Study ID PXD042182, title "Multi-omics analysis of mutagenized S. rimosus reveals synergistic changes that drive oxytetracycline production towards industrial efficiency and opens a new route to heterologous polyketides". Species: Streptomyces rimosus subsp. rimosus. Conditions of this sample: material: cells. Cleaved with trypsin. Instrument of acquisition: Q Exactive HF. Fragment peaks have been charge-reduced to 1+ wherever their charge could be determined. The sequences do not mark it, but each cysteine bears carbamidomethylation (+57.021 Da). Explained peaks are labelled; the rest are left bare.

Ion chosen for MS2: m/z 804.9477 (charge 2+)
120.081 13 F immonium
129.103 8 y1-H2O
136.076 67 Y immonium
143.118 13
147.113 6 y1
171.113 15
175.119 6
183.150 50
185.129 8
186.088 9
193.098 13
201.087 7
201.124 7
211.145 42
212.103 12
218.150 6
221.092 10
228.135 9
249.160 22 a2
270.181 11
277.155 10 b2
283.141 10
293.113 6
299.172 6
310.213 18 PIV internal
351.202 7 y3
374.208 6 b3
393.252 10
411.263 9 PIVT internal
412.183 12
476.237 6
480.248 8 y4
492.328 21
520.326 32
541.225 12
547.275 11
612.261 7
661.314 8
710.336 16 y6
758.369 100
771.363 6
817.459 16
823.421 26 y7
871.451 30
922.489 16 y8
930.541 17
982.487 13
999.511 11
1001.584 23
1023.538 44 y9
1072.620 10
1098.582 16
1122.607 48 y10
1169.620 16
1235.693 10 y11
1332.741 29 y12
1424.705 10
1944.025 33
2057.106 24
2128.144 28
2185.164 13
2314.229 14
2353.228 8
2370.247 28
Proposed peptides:
1) IYPIVTVITEEGFK | 0.99
Mods: none
Molecular formula: C77H121N15O22
Monoisotopic mass: 1607.8811 Da
Error: -0.1 ppm
Explained intensity: 32%
Cleavages seen: 10 of 13
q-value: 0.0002
Species: Streptomyces rimosus
Neutral mass: 1607.881 Da